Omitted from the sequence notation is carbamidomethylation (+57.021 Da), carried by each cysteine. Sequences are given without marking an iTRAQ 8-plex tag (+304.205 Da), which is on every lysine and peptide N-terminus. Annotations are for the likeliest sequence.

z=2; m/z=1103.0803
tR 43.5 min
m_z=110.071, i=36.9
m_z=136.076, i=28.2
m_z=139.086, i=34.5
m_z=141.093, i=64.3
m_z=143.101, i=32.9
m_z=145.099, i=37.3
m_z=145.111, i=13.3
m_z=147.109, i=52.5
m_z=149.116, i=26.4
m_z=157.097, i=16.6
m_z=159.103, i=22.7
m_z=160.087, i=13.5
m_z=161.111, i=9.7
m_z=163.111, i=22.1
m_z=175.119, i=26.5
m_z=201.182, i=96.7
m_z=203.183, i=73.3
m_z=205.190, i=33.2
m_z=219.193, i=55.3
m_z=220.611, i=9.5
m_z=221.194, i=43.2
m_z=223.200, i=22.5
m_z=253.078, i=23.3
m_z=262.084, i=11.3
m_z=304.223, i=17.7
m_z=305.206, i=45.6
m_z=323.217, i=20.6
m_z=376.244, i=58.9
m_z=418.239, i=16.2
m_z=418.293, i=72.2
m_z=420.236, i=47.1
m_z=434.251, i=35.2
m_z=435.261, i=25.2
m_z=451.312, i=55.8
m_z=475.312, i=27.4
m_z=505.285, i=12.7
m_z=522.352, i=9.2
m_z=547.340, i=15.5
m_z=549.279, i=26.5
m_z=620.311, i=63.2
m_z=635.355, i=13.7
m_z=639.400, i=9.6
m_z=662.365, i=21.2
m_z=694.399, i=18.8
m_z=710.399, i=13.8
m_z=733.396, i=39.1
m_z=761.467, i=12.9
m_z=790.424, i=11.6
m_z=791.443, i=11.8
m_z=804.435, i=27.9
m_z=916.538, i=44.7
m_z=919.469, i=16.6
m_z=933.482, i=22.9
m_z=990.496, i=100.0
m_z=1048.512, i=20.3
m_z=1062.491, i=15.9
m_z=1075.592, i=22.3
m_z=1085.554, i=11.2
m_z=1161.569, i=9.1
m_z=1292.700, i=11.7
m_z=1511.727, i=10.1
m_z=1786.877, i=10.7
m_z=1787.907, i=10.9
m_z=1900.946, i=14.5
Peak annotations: 451.312 [y1] | 639.400 [y3] | 420.236 [b1] | 549.279 [b2] | 662.365 [b3] | 790.424 [b4] | 919.469 [b5] | 1048.512 [b6] | 136.076 [immonium Y]
Candidate: DELQEELNQYTSK (fairly high, 90%)
Mods: only the fixed ones
Formula: C81[13C]14H153N23[15N]2O34
Calculated monoisotopic mass: 2204.1422 Da
Explained intensity: 13%
Bond coverage: 8 of 12
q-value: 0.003
Source protein: Putative myosin heavy chain, non-muscle-like (C7M84_023302, A0A3R7MQU7)
Location: 1240-1252
Order not fixed by the main ion series: L7-Y10, T11-S12

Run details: Sample source (organism): Penaeus vannamei. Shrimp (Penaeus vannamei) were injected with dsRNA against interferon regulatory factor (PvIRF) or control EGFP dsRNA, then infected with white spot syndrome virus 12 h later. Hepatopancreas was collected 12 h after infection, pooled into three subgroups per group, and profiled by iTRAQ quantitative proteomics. Experimental condition: material: hepatopancreas; treatment: white spot syndrome virus infection; time: 12 h post infection. enzyme=trypsin. Data were collected on Q Exactive HF.